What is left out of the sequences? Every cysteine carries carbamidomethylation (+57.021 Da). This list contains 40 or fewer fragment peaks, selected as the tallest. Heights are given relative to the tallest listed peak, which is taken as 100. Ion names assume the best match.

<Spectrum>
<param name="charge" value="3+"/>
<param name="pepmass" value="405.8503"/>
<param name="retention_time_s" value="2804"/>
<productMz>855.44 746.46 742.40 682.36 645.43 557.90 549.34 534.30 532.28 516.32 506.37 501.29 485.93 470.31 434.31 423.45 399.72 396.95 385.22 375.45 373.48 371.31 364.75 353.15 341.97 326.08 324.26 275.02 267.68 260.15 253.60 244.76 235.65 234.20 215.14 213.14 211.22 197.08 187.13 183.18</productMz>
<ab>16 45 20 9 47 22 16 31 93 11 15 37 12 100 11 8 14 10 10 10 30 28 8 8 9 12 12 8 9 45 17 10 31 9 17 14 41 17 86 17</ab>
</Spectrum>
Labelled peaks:
187.13  y3++
373.48  y3
Best match: M(+15.99)QFSFEGPEK, 75%

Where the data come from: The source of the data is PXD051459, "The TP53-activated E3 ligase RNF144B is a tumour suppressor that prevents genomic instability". This one is from Mus musculus. The study asks which proteins the TP53 target E3 ubiquitin ligase RNF144B controls during suppression of transformation. Oncogene-expressing (E1A and HRas G12V) mouse embryonic fibroblasts carrying a control shRNA against Renilla luciferase or an shRNA against Rnf144b were compared by label-free steady-state proteomics in three biological replicates each. Recorded for this sample: material: oncogene-expressing (E1A, HRas G12V) mouse embryonic fibroblasts; genotype: control shRNA (Renilla); medium: DMEM with 10% FBS. Digested with trypsin. The instrument in this experiment was Orbitrap Eclipse; ions were fragmented by HCD. The fragment scans are low resolution (about ±0.5 m/z).